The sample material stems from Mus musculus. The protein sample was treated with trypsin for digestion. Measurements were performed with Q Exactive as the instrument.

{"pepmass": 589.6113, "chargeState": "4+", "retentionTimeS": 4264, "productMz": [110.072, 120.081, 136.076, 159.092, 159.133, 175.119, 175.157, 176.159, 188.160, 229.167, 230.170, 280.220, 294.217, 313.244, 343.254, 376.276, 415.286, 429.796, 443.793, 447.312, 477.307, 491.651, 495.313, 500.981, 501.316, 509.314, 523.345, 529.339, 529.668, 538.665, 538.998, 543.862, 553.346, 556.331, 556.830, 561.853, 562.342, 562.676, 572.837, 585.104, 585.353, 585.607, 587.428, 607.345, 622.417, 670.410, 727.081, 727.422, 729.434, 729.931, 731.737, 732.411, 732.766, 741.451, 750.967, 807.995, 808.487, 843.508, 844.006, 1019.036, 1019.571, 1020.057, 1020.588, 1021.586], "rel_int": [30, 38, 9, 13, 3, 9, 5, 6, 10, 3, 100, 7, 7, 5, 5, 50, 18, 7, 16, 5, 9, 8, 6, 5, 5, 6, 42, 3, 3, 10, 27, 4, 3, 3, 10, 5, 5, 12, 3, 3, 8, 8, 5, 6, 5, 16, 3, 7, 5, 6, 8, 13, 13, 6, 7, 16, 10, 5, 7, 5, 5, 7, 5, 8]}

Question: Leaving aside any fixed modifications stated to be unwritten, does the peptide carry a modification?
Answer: Yes. To report: a TMT 6/10/11-plex tag on the N-terminus, a TMT 6/10/11-plex tag on K1, a TMT 6/10/11-plex tag on K4 and a TMT 6/10/11-plex tag on K13.

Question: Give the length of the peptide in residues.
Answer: Number of residues: 13.

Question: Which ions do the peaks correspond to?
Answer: 376.276 = y1 | 523.345 = y2 | 670.410 = y3 | 741.451 = y4 | 587.428 = b1 | 294.217 = b1++ | 622.417 = b5++ | 415.286 = b5+++ | 477.307 = b7+++ | 750.967 = b8++ | 500.981 = b8+++ | 807.995 = b9++ | 538.998 = b9+++ | 843.508 = b10++ | 562.676 = b10+++ | 585.104 = p-H2O++++ | 585.353 = p-NH3++++ | 120.081 = imm. F | 230.170 = tag ion | 501.316 = b8+++ isotope | 585.607 = p-NH3++++ isotope | 844.006 = b10++ isotope

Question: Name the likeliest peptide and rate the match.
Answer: (+229.16)-K(+229.16)IAK(+229.16)DEGANAFFK(+229.16) (99%)

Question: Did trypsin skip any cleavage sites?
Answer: Uncut after K1 and K4; total 2.

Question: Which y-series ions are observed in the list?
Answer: y1, y2, y3 and y4.

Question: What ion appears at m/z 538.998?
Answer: m/z: 538.998 | Ion: b9+++ | Description: the first 9 residues (KIAKDEGAN), charge 3+